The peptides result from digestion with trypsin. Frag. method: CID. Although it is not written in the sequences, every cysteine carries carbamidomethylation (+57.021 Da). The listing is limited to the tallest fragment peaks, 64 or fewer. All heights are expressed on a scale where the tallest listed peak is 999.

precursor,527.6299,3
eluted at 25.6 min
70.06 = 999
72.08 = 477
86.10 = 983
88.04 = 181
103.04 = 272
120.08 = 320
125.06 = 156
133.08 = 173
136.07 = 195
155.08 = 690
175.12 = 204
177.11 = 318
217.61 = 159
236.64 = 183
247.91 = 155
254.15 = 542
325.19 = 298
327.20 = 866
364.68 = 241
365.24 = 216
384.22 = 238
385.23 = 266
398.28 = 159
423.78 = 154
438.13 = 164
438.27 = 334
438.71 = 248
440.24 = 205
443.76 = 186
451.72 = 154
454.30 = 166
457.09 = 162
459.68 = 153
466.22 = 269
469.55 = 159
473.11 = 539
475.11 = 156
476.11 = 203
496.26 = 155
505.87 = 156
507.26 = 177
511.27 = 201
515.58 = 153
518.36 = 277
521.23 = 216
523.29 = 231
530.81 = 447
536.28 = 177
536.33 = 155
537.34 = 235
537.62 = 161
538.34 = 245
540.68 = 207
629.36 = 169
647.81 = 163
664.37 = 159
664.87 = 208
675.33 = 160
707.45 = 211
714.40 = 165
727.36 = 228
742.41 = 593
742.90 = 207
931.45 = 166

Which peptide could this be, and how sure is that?
1) PGVALVLGFSEAHQR (90%)

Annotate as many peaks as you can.
immonium P at 70.06 | immonium V at 72.08 | immonium L/I at 86.10 | immonium F at 120.08 | b2 at 155.08 | y1 at 175.12 | b3 at 254.15 | b4 at 325.19 | b5 at 438.27 | y3 at 440.24 | y8++ at 466.22 | y4 at 511.27 | b6 at 537.34 | y12++ at 664.37 | y12++ iso1 at 664.87 | b8 at 707.45 | y6 at 727.36 | y14++ at 742.41 | y8 at 931.45

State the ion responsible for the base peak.
You are looking at immonium P at m/z 70.06, which corresponds to the immonium ion of proline.

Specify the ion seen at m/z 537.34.
m/z 537.34 is due to b6, that is, the first 6 residues (PGVALV), charge 1+.